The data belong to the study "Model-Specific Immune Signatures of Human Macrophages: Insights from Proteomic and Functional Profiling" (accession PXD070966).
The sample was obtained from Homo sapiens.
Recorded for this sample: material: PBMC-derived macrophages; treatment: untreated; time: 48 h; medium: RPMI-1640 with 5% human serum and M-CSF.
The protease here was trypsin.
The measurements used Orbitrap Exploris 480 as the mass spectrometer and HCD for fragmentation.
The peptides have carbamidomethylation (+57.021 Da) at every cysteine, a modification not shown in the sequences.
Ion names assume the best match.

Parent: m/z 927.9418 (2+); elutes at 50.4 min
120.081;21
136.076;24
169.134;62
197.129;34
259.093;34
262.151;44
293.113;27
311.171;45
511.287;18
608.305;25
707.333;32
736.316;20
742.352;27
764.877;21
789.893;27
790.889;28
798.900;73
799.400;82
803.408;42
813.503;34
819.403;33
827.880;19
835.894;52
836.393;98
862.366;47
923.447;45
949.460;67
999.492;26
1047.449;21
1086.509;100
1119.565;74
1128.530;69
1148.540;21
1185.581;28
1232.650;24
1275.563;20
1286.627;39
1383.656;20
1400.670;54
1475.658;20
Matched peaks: y5 (608.305) | y8 (923.447) | y9 (1086.509) | y10 (1185.581) | y11 (1286.627) | y12 (1400.670) | y14++ (798.900) | b2 (259.093) | y12-NH3 (1383.656) | y14-H2O++ (789.893) | int. PVN (311.171) | int. PVNTV (511.287) | imm(F) (120.081) | imm(Y) (136.076) | y14++ iso1 (799.400)
Peptide call: EEPVNTVYSEVQFADK (prob. 90%)
Mods: none | Precursor mass error: +0.4 ppm | Intensity explained: 40% | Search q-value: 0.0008 | Protein's organism: Homo sapiens | Precursor neutral mass: 1853.869 Da